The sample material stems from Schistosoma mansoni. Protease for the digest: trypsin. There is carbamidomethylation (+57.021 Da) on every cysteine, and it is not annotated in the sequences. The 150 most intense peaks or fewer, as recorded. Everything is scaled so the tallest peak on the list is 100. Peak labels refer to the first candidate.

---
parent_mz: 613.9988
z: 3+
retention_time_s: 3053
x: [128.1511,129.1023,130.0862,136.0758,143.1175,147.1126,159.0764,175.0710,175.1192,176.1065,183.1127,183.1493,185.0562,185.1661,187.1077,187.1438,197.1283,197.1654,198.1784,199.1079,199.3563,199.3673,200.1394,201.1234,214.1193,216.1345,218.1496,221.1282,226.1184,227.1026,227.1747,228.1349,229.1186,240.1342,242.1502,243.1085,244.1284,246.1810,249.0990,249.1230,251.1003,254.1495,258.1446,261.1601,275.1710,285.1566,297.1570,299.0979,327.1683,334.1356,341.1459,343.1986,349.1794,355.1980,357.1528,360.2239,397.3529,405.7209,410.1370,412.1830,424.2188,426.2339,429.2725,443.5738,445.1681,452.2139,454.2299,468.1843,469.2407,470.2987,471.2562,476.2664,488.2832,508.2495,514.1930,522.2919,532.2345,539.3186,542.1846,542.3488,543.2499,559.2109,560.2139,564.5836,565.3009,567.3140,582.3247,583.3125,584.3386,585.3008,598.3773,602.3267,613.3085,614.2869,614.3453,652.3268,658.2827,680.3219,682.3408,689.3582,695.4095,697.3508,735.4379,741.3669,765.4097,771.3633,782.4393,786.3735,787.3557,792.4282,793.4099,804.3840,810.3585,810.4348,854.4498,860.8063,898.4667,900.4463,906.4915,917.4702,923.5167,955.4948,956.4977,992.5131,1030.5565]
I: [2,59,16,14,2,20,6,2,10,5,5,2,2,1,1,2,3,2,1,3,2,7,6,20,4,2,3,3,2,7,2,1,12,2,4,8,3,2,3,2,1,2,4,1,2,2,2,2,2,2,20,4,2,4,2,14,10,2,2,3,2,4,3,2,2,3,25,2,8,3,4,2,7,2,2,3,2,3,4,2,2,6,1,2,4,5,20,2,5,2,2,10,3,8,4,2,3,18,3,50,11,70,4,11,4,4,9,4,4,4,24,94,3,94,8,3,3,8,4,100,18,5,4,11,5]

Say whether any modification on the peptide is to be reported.
Negative.

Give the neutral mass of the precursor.
Take the m/z, subtract 1.00728, multiply what remains by 3, and you get 1838.975 Da.

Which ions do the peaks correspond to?
y1 +K	147.1126
y2 +V	246.1810
y3 +N	360.2239
y4 +Q	488.2832
y5 +N	602.3267
y6 +S	689.3582
y7 +D	804.3840
y8 +L	917.4702
y9 +L	1030.5565
b2 +DL	229.1186
b5 +KPE	583.3125
b6 +N	697.3508
b6++	349.1794
b7 +L	810.4348
b7++	405.7209
b8 +L	923.5167
y1-H2O	129.1023
y1-NH3	130.0862
y3-NH3	343.1986
y4-NH3	471.2562
y5-NH3	585.3008
y7-H2O	786.3735
y7-NH3	787.3557
y8-NH3	900.4463
b5-H2O	565.3009
b6-NH3	680.3219
b7-H2O	792.4282
b7-NH3	793.4099
b8-NH3	906.4915
b10-H2O++	567.3140
a2	201.1234
a7	782.4393
internal PE-CO	199.1079
internal NL-CO	200.1394
internal NV	214.1193
internal PE	227.1026
internal LL	227.1747
internal NL	228.1349
internal NQ	243.1085
internal PEN	341.1459
internal KPE	355.1980
internal NQN	357.1528
internal DSNQ	445.1681
internal PENL	454.2299
internal KPEN	469.2407

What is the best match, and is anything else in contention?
{"DLKPENLLLDSNQNVK": "confident, 99%"}
Probably co-isolated: SALTIQYFQR, charge 2, m/z 613.83; its peaks: b2 159.0764, y1 175.1192, y4 613.3085, y5 741.3669, y6 854.4498, y7 955.4948